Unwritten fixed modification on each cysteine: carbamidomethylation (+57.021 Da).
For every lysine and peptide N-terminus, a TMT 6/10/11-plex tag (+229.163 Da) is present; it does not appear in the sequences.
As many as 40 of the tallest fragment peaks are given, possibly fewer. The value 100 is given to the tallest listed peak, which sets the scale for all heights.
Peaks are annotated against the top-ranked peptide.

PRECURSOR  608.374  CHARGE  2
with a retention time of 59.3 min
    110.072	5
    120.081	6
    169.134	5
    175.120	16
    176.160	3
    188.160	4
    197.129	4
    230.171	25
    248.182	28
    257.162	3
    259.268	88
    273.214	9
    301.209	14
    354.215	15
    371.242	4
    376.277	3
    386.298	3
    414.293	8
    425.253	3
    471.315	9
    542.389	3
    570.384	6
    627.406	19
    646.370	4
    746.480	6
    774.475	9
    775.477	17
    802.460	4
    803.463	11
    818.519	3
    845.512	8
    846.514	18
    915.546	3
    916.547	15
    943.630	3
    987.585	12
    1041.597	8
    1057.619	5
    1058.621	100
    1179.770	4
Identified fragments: 230.171 tag ion; 627.406 b5; 175.120 y1; 354.215 y3-NH3; 301.209 b1; 471.315 b3; 774.475 b6; 273.214 a1; 845.512 b7; 414.293 b2; 120.081 imm F; 746.480 a6; 570.384 b4; 802.460 y8; 646.370 y6; 371.242 y3; 915.546 y9; 425.253 y4-NH3; 257.162 y2-NH3; 386.298 a2; 542.389 a4
Hits:
  ALGVGFAPVR [firm, 99%]
Modifications: only the fixed ones
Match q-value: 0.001
Protein: Adenine phosphoribosyltransferase (apt, O34443)
Species: Bacillus subtilis
Termini: one end was not made by the enzyme
Order not shown by the fragments: P8-V9

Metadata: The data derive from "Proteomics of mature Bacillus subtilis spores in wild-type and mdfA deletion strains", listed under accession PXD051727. Taxon: Bacillus subtilis PY79. Experimental condition: strain: PY79; material: mature spores; extract: high pH reversed-phase peptide fraction; fraction: 8. Peptides were generated by digestion with trypsin. Instrument: Orbitrap Fusion.